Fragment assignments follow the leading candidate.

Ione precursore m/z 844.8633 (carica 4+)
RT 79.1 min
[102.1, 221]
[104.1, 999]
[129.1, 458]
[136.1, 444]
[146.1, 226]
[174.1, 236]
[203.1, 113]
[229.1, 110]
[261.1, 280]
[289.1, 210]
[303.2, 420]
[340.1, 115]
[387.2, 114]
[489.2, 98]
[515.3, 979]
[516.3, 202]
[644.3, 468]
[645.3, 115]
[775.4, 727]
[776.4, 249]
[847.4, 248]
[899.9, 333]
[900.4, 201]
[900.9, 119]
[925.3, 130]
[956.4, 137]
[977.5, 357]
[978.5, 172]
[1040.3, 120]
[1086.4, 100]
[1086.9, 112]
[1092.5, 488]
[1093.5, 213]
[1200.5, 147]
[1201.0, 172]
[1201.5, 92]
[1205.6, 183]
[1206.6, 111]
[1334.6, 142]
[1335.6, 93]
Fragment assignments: y(1)-H2O 129.1 | imm Y 136.1 | b(26)(3+) 977.5 | y(16)(2+) 899.9 | y(2) 261.1 | y(3)-H2O 340.1 | y(19)(2+) 1086.9
Top hit: KEGSNDELSENEEDLEEKSESEGSDYSPNK at M+2
Conf.: 50%
Also possible: KEGSNDELSEN[+0.9840]EEDLEEKSESEGSDYSPNK at M+1 (5%)
Either deamidation, or the instrument picked a heavier isotope.
Measured neutral mass: 3375.424 Da (M+2 peak)

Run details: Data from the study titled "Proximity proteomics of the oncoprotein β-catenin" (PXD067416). In terms of species, the sample is from Homo sapiens. Sample details: strain: HEK293T; material: cells, streptavidin pull-down of biotinylated proteins; treatment: biotin; dose: 500 µM biotin; time: 0.5 h biotin labelling; medium: DMEM with 10% fetal bovine serum. The sample was digested using trypsin. Instrument and fragmentation method: LTQ Orbitrap Velos, HCD. Fragment m/z values are accurate only to about 0.5.